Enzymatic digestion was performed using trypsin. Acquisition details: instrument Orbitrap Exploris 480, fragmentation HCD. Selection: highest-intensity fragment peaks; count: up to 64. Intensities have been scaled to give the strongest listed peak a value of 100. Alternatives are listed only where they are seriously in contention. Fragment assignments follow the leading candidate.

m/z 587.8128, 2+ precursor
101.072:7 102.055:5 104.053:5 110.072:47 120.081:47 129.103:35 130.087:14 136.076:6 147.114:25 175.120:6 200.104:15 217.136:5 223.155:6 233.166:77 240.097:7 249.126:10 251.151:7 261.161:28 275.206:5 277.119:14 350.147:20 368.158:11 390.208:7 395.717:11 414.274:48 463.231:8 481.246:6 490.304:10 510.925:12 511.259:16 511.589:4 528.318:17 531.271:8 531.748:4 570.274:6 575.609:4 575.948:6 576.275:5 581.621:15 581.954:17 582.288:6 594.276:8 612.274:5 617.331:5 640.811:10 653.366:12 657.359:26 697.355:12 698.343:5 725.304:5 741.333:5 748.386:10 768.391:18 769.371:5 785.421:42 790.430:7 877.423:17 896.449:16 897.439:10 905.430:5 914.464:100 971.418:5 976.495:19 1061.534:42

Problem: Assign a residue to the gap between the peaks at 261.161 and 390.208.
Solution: Delta = 129.047; match: glutamate (E) (residue mass 129.043).

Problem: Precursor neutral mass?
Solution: 1173.611 Da, found by subtracting 1.00728 from the m/z and multiplying the difference by 2.

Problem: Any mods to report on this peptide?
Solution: No, none to report.

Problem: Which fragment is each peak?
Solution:
147.114,y1
414.274,y4
528.318,y5
657.359,y6
785.421,y7
914.464,y8
1061.534,y9
531.271,y9^2
261.161,b2
390.208,b3
129.103,y1-18
130.087,y1-17
768.391,y7-17
896.449,y8-18
897.439,y8-17
233.166,a2
249.126,int. FE-28
277.119,int. FE
101.072,imm. Q
102.055,imm. E
120.081,imm. F

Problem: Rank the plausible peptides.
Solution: IFEQENPGIK
Assignment confidence: 0.99
Other contenders: none close
Probable co-eluting peptide: ETHLMMLDHYSQKK, charge 3, m/z 587.62; its peaks: b3 368.158, b4 481.246, y4 490.304, y5 653.366, y6 790.430